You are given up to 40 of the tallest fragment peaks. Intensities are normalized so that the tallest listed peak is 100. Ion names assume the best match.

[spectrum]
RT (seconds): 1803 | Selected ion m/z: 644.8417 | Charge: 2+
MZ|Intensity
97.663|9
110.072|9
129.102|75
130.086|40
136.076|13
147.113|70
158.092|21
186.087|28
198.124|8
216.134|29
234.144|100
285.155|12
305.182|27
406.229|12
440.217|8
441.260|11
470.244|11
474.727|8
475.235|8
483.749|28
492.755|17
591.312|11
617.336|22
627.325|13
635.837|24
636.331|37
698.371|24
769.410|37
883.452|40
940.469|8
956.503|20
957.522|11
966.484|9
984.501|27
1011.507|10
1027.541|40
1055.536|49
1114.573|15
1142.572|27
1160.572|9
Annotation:
147.113 → y(1)
234.144 → y(2)
305.182 → y(3)
406.229 → y(4)
591.312 → y(6)
186.087 → b(2)
285.155 → b(3)
441.260 → b(4)
698.371 → b(6)
769.410 → b(7)
883.452 → b(8)
984.501 → b(9)
492.755 → b(9)++
1055.536 → b(10)
1142.572 → b(11)
129.102 → y(1)-H2O
130.086 → y(1)-NH3
216.134 → y(2)-H2O
966.484 → b(9)-H2O
483.749 → b(9)-H2O++
158.092 → a(2)
956.503 → a(9)
1027.541 → a(10)
1114.573 → a(11)
635.837 → parent-H2O++
636.331 → parent-NH3++
Candidate: NAVRWAANTASK, probability 99%
Modifications: none; Chemical formula: C55H89N19O17; Monoisotopic mass: 1287.6684 Da; Precursor error: +0.4 ppm; Share of listed intensity explained: 85%; Backbone bonds with an ion: 9 of 11; Precursor neutral mass: 1287.669 Da; Order not shown by the fragments: N1-A2, W5-A6

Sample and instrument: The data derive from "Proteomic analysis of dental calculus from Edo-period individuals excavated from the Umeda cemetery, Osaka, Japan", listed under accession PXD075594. Sample details: organism: Homo sapiens; material: dental calculus (archaeological). Protease used: trypsin. Fragmentation: HCD; instrument: Q Exactive Plus.